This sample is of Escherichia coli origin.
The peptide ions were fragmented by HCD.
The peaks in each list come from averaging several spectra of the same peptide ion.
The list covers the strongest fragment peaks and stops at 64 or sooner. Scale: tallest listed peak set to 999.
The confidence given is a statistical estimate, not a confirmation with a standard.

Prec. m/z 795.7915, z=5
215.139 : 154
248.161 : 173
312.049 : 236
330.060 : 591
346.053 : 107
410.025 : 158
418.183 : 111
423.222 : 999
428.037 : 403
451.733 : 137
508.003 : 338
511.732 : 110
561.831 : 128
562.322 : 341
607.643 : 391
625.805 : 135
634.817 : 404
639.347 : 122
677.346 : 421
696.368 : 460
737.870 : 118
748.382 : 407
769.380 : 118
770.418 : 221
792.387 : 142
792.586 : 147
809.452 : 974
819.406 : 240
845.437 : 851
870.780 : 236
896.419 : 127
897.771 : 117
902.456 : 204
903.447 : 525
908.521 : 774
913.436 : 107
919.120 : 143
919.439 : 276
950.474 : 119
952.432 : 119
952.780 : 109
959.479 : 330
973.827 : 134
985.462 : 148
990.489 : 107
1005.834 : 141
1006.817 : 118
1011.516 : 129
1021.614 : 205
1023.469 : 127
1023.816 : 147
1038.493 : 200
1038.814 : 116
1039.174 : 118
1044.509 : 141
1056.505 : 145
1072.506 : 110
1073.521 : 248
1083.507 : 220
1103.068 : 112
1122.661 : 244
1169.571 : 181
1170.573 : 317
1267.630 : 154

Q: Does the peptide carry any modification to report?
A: Yes: phosphorylation on H15.

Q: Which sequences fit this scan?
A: KGGPLADGIVITPSH(ph)NPPEDGGIKYNPPNGGPADTNVTK
Assignment confidence: very strong, 99%

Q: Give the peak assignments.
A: 215.139: internal IT | 248.161: y2 | 423.222: y8^2+ | 451.733: y9^2+ | 561.831: b12^2+ | 562.322: y5 | 625.805: y13-NH3^2+ | 639.347: b7 | 677.346: y6 | 696.368: b8 | 748.382: y7 | 792.387: precursor-NH3^5+ | 792.586: precursor-NH3^5+ M+1 | 809.452: b9 | 819.406: b16^2+ | 845.437: y8 | 902.456: y9 | 903.447: b26^3+ | 908.521: b10 | 950.474: y19^2+ | 959.479: y10 | 1021.614: b11 | 1038.493: b20^2+ | 1056.505: y11-NH3 | 1073.521: y11 | 1122.661: b12 | 1169.571: y23^2+ | 1170.573: y12 | 1267.630: y13

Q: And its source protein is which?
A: Phosphoglucomutase (pgm, P36938), residues 133 to 171.

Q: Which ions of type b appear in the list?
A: b7, b8, b9, b10, b11, b12, b16, b20 and b26.

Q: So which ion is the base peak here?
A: mz=423.222; ion=y8^2+; description=the last 8 residues (PADTNVTK), charge 2+

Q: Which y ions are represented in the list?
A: y2, y5, y6, y7, y8, y9, y10, y11, y12, y13, y19 and y23.